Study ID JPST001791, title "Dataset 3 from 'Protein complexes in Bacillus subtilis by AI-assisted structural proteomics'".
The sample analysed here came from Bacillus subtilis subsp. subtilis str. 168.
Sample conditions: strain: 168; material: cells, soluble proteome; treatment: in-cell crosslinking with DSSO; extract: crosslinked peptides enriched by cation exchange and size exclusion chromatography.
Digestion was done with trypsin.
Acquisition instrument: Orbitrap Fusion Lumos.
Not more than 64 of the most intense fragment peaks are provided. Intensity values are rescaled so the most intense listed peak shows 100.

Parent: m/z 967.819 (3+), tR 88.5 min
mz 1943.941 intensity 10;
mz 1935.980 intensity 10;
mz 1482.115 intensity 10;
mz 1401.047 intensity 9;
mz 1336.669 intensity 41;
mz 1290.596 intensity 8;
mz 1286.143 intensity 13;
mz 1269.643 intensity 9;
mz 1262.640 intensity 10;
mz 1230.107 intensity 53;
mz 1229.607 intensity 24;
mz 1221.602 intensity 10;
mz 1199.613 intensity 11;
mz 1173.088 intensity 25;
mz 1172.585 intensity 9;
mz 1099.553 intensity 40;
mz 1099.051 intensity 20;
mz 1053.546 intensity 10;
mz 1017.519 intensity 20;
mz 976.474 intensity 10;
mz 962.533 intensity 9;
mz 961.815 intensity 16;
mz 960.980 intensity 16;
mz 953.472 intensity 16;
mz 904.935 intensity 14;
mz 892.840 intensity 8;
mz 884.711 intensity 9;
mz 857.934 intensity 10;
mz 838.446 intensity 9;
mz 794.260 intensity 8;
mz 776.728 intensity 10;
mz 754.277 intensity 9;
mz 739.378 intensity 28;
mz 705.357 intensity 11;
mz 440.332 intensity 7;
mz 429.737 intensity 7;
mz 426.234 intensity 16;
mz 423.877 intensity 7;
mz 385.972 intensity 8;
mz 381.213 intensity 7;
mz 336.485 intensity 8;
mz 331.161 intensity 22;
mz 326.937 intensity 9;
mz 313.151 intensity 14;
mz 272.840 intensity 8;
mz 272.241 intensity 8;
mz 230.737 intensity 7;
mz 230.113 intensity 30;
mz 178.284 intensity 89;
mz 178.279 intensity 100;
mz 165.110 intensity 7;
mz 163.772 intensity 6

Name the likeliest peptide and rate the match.
1. TQTLNFYIINDELHFVDVPGYGFAK	99%

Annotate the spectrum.
739.378 is y7, 838.446 is y8, 953.472 is y9, 1199.613 is y11, 1336.669 is y12, 960.980 is y17(2+), 1017.519 is y18(2+), 1099.051 is y19(2+), 1172.585 is y20(2+), 1229.607 is y21(2+), 1286.143 is y22(2+), 230.113 is b2, 331.161 is b3, 705.357 is b6, 313.151 is b3-H2O, 426.234 is b4-H2O, 961.815 is p-H2O(3+), 1099.553 is y19(2+) isotope, 1230.107 is y21(2+) isotope

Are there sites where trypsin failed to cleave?
None were missed.